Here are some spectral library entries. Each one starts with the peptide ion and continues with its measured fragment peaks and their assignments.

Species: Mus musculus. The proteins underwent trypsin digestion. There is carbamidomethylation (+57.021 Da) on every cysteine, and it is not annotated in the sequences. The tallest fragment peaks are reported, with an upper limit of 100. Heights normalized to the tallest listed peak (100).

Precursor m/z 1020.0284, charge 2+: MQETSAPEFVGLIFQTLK
101.07 10 immonium Q
102.06 6 immonium E
104.05 46 immonium M
110.07 7
120.08 20 immonium F
129.10 15 y1-H2O
130.09 6 y1-NH3
136.08 15
138.05 6
143.12 4
147.11 9 y1
149.07 24
159.09 5
171.09 5
175.12 8
183.15 5
199.11 4 internal PE-CO
201.12 6
204.09 5
211.14 5
213.09 6
227.10 13 internal PE
230.11 5 internal QT
240.10 6 internal QE-H2O
241.08 6
242.11 5
243.08 16 b2-NH3
255.08 6
258.11 22 internal QE
260.11 69 b2
272.11 5
276.13 7 internal FQ
282.11 4
284.20 5 internal GLI
298.10 6
300.12 8
302.17 6
316.11 13
341.14 12 internal QET-H2O
342.13 9
353.15 8
359.16 15 internal QET
361.24 10 y3
371.15 13
372.12 5 b3-NH3
374.17 19 internal PEF
377.18 4 internal FQT
383.14 4
389.15 34 b3
393.14 7
400.16 5
411.15 9
415.18 8
472.19 6 b4-H2O
472.27 5
473.17 4 b4-NH3
473.24 8 internal PEFV
482.19 14
489.30 8 y4
490.19 9 b4
499.21 7
500.20 5
502.20 6
516.21 5
529.21 5
529.30 4
559.22 6 b5-H2O
612.24 4
613.23 5
615.36 8
630.26 11 b6-H2O
631.24 4 b6-NH3
636.37 33 y5
643.34 18 internal PEFVGL
648.26 7 b6
749.46 16 y6
750.45 7
752.21 7
756.43 14
862.53 5 y7
903.48 6
919.56 35 y8
980.33 5
1031.54 6
1032.54 6
1114.59 6
1165.71 14 y10
1227.65 4
1294.73 4 y11
1374.78 6 y12-NH3
1391.79 97 y12
1392.80 100 y12 isotope
1462.82 14 y13
1463.82 15 y13 isotope
1549.87 11 y14
1550.87 12 y14 isotope
1552.75 6
1650.90 6 y15
1651.90 11 y15 isotope
1779.95 4 y16
How sure: 99%